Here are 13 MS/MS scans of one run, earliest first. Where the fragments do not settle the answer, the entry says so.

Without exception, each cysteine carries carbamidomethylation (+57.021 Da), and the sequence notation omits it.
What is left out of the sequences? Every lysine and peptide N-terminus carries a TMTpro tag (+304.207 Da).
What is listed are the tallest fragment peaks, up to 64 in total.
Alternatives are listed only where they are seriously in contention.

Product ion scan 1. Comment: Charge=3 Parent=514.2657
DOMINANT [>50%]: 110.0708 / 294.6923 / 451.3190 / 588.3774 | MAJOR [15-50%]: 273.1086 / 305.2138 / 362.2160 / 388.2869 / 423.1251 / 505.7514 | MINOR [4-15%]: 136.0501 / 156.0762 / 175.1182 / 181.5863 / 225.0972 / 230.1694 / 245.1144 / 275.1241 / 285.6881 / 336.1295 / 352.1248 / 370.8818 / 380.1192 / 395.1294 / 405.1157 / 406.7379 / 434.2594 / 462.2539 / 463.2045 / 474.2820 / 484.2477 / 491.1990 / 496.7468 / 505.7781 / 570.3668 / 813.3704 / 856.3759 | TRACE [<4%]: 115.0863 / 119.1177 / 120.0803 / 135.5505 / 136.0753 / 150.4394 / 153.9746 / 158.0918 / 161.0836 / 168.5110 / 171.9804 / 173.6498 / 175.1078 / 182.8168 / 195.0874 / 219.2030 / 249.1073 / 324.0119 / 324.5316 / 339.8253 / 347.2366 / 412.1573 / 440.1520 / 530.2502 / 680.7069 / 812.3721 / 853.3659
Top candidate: unassigned

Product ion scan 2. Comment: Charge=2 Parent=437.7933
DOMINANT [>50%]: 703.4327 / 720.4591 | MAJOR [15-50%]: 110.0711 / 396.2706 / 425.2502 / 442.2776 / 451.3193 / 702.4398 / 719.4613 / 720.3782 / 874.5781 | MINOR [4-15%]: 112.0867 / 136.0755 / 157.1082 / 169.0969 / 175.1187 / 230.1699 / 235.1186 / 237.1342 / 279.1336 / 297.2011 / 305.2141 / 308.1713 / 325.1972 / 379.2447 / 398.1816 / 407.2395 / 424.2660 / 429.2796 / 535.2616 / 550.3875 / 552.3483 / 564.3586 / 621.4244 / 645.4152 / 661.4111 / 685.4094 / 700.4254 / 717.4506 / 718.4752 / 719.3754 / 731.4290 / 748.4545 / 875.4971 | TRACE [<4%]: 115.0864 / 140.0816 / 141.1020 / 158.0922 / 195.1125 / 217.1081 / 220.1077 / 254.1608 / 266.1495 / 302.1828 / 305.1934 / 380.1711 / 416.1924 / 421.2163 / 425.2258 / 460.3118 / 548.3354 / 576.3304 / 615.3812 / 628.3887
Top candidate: unknown

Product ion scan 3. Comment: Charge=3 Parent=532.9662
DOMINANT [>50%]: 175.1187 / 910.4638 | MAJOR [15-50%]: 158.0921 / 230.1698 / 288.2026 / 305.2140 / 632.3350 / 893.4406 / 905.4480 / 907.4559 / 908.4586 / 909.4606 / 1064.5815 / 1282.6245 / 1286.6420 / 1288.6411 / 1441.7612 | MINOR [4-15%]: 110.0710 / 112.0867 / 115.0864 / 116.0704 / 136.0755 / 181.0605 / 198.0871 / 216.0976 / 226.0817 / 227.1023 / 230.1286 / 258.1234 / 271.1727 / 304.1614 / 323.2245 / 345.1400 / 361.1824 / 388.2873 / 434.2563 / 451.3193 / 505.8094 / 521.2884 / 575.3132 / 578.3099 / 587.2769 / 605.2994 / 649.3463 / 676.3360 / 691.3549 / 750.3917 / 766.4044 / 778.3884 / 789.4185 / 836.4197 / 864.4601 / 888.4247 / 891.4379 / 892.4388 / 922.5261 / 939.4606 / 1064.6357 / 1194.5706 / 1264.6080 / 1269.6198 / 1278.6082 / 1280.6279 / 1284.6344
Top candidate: SGEKPEADR - tentative
Assigned peaks:
175.1187	y1
305.2140	tag ion
158.0921	y1-NH3
587.2769	y5
361.1824	y3
112.0867	imm R-NH3
578.3099	b3
505.8094	b4++

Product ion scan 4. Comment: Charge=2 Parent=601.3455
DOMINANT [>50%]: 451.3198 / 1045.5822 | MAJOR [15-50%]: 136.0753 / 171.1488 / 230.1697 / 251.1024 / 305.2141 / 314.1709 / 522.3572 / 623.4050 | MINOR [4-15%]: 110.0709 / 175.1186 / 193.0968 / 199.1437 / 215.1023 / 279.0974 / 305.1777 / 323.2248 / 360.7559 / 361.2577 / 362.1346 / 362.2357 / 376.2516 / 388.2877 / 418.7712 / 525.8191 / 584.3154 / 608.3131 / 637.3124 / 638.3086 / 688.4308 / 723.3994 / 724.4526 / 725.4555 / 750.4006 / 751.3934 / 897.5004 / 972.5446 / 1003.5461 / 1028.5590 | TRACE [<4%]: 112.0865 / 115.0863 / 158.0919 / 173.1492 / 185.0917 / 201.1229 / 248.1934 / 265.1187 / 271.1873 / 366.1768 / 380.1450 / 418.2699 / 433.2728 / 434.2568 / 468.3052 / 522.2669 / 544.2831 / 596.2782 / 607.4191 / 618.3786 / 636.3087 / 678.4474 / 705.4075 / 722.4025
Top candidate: no reliable match

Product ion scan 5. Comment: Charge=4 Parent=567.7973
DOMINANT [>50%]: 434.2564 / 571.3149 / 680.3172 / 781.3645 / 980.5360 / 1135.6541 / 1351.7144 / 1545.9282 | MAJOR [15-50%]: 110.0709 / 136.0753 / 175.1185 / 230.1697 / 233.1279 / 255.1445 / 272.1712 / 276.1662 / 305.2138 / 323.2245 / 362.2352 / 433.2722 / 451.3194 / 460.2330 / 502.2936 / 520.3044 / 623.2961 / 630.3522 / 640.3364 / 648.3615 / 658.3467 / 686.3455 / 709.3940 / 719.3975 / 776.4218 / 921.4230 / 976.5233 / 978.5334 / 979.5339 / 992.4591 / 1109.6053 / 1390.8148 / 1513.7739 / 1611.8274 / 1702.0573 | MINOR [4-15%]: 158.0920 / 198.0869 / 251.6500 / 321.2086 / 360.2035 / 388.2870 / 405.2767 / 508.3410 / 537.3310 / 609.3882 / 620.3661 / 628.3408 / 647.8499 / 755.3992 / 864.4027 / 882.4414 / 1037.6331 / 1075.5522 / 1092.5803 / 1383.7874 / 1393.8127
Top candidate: EHSPYGPSPLGRPPSETR - good
Precursor error: -0.8 ppm
Assigned peaks:
434.2564	b1
571.3149	b2
175.1185	y1
1513.7739	y14
630.3522	a3
658.3467	b3
110.0709	imm H
686.3455	y6
276.1662	y2
305.2138	tag ion
136.0753	imm Y
1109.6053	y10
640.3364	b3-H2O
1092.5803	y10-NH3
882.4414	y8-NH3
158.0920	y1-NH3
755.3992	b4

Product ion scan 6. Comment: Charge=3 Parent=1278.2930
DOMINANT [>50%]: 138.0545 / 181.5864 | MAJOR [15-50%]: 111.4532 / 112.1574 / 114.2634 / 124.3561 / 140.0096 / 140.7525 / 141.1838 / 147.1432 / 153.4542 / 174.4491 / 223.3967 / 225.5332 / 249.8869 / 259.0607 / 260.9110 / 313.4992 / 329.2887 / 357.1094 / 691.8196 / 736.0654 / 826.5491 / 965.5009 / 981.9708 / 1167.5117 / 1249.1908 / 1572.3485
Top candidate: EM[Oxidation]VQAIPPINYPQMTALNCTSSTTTPTSRM[Oxidation]R - speculative; or EM[Oxidation]VQAIPPINYPQM[Oxidation]TALNCTSSTTTPTSRMR - speculative; or EMVQAIPPINYPQM[Oxidation]TALNCTSSTTTPTSRM[Oxidation]R - speculative
Assigned peaks (best match):
965.5009	y8

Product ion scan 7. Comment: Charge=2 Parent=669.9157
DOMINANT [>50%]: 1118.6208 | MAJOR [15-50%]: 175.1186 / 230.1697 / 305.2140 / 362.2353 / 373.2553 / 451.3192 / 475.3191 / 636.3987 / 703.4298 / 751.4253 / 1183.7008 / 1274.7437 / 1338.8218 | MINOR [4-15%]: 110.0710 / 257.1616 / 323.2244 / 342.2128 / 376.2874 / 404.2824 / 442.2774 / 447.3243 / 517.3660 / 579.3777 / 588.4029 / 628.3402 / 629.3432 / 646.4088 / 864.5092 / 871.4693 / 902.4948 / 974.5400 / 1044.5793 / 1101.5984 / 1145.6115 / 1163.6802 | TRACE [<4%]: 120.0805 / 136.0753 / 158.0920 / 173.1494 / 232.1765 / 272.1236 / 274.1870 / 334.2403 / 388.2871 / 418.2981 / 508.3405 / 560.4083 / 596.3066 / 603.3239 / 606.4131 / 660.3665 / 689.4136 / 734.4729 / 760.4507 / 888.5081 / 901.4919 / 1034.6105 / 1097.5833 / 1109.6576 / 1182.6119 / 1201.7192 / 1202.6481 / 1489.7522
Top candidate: GIIDQGK - speculative; or LGLQDGK - speculative
Assigned peaks (best match):
636.3987	y3
703.4298	b4
475.3191	b2
751.4253	y4
362.2353	b1
305.2140	tag ion
451.3192	y1
1338.8218	precursor
588.4029	b3
447.3243	a2
864.5092	y5
560.4083	a3
888.5081	b6
508.3405	y2
334.2403	a1

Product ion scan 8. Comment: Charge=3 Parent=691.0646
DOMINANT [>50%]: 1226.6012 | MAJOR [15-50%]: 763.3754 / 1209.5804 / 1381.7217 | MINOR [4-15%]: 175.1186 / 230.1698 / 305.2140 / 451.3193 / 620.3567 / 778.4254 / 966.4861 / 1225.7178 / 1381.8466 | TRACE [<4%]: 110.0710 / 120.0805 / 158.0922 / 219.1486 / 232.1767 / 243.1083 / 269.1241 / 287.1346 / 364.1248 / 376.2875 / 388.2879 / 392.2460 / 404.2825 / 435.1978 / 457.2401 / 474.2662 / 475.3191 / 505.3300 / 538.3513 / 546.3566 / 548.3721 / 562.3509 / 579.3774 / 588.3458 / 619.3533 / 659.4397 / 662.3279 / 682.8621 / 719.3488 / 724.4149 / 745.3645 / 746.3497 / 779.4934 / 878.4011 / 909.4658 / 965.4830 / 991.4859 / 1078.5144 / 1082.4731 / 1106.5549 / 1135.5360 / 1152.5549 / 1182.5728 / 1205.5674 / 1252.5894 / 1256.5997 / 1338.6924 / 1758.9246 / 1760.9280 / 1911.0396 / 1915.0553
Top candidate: unknown

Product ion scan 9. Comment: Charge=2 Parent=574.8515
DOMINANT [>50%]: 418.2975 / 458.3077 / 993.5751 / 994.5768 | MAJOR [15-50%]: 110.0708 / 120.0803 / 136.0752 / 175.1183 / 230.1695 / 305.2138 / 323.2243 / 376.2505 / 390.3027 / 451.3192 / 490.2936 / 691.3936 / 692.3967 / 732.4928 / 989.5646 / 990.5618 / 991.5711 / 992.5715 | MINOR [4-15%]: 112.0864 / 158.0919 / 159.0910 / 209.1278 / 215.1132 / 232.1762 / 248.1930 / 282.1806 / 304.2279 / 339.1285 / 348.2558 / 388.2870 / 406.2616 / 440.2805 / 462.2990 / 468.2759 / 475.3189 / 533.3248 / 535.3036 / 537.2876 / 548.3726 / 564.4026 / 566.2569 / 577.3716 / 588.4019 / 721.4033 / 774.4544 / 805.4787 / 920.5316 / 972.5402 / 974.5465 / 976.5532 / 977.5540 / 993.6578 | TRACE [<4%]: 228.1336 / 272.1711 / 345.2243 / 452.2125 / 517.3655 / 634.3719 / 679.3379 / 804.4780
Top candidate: AVTDLLGR - tentative
Assigned peaks:
458.3077	y4
305.2138	tag ion
376.2505	b1
175.1183	y1
691.3936	b4
475.3189	b2
158.0919	y1-NH3
348.2558	a1
215.1132	y2-NH3
548.3726	a3
112.0864	imm R-NH3
345.2243	y3
804.4780	b5

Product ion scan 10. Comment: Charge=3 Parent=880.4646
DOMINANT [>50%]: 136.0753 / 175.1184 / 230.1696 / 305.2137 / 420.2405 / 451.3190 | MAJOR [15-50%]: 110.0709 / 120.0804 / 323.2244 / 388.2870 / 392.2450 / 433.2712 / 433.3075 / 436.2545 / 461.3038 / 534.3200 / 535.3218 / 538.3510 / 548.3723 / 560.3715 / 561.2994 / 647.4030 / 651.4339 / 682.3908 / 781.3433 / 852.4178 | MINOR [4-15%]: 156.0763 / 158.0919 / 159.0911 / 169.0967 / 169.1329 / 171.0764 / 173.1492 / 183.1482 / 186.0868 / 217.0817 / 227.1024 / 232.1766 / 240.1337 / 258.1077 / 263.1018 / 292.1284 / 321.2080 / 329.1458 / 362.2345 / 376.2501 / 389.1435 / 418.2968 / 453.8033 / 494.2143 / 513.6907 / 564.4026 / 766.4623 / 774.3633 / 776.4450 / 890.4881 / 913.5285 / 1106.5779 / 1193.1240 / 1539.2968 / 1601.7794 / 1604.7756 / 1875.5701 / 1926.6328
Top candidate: no confident match

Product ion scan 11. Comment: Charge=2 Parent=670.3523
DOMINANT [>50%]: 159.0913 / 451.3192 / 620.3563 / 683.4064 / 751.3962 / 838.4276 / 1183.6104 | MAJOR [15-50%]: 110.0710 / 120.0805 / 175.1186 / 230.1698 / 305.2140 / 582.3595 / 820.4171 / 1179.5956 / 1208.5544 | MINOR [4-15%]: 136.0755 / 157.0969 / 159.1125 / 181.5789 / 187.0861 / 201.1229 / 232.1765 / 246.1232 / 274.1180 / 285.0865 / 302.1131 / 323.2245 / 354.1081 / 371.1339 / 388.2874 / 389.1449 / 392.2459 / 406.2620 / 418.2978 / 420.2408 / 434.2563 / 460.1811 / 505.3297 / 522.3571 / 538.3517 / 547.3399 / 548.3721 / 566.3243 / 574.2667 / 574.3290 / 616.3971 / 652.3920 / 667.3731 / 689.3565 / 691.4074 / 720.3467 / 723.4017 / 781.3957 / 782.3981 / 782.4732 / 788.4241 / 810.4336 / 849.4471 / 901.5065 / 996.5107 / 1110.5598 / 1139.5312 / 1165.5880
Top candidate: none found
Some peaks fit a peptide that may have been co-isolated: GFGTDEQAIVDVVSNR, charge 3, m/z 671.02; its peaks: y1 175.1186, b3 566.3243, y5 574.3290, b4 667.3731, y6 689.3565, b5 782.3981, y7 788.4241, y8 901.5065

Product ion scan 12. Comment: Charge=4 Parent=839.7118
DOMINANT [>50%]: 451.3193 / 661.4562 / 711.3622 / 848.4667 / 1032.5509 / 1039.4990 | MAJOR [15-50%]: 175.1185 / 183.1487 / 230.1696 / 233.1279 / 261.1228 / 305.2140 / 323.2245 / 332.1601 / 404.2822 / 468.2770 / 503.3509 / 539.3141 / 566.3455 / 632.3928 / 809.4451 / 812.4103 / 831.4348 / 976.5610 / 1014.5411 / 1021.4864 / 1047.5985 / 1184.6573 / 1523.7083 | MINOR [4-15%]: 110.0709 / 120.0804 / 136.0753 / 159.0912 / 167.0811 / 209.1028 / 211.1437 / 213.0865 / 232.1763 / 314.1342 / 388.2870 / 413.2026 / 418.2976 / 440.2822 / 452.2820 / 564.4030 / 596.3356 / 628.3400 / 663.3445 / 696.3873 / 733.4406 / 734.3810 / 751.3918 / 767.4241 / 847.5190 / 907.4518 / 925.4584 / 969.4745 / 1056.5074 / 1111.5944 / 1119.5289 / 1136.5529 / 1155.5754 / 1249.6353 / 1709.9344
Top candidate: unassigned

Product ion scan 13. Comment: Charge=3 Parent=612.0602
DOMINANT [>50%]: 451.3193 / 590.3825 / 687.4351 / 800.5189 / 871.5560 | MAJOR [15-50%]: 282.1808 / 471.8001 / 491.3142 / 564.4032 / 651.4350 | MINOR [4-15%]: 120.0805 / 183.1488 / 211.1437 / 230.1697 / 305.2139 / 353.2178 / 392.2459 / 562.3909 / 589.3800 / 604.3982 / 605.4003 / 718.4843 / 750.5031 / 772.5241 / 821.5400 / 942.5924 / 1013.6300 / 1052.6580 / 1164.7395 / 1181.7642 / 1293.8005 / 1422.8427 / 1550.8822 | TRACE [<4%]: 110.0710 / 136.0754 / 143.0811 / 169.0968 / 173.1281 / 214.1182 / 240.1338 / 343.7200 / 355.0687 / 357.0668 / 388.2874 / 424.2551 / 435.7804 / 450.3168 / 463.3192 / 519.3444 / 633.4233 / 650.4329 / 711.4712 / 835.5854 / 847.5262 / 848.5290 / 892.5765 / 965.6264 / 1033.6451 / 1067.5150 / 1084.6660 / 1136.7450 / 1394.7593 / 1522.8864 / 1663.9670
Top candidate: no peptide assigned

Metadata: Source species: Mus musculus. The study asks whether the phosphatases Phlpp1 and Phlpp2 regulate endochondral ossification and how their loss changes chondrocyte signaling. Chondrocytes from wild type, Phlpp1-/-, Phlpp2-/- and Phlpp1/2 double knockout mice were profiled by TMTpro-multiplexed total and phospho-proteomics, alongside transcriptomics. Recorded for this sample: material: chondrocytes; extract: total protein (unenriched); fraction: 09. Proteolytic enzyme: trypsin. These spectra were measured on Orbitrap Fusion Lumos.